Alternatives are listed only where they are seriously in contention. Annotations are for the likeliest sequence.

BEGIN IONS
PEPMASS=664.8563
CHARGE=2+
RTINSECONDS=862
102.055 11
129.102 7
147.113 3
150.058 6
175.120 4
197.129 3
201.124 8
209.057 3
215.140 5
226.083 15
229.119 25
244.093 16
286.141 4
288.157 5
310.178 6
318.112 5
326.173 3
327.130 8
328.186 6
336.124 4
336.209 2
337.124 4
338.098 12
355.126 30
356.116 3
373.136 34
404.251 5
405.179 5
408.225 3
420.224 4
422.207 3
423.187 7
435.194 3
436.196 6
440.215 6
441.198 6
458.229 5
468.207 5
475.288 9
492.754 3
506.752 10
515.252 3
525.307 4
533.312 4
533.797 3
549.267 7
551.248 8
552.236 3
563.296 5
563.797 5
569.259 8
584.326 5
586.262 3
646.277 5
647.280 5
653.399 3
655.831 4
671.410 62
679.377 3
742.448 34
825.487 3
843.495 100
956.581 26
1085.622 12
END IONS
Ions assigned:
  147.113 y1 +K
  404.251 y4 +GTV
  475.288 y5 +A
  671.410 y7 +PV
  336.209 y7++
  742.448 y8 +A
  843.495 y9 +T
  956.581 y10 +I
  1085.622 y11 +E
  244.093 b2 +EN
  373.136 b3 +E
  129.102 y1-H2O
  653.399 y7-H2O
  825.487 y9-H2O
  226.083 b2-H2O
  355.126 b3-H2O
  468.207 b4-H2O
  569.259 b5-H2O
  102.055 a1
  197.129 internal-PV
  201.124 internal-TV
  215.140 internal-IT
  458.229 internal-NEIT
  525.307 internal-PVAGTV
Peptide call: ENEITAPVAGTVK [99%]
Calculated mass: 1327.6983 Da; Mass error: -0.2 ppm; Bond coverage: 8 of 12; Precursor neutral mass: 1327.698 Da; Termini: one end was not made by the enzyme

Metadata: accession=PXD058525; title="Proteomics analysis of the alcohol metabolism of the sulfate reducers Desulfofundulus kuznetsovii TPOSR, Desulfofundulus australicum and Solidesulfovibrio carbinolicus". The sample: organism: Desulfofundulus kuznetsovii; strain: TPOSR; material: cells; genotype: wild type; treatment: electron donor: butanol; dose: 5 mM; medium: sulfate basal medium with cobalt and vitamin B12; time: mid-exponential phase; setting: 55 °C. The digestion used trypsin. For these measurements the instrument was Orbitrap Exploris 480 and fragmentation was done by HCD.